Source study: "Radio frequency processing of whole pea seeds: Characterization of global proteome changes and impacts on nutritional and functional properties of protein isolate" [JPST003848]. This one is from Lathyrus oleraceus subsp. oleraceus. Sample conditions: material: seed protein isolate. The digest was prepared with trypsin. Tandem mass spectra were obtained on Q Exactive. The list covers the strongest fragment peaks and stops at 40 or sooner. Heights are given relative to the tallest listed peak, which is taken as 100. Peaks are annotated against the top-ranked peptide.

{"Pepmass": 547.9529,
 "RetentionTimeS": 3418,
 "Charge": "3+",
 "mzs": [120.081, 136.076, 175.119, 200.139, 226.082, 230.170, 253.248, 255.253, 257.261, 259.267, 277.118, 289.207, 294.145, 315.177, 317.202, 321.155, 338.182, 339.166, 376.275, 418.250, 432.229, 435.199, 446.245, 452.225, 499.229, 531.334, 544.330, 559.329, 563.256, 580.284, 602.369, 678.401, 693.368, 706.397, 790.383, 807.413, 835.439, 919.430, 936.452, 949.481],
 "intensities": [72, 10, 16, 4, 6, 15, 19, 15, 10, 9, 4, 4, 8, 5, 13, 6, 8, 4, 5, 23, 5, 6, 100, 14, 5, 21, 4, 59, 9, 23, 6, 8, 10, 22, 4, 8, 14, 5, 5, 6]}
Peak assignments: no assignments
Top candidate: unassigned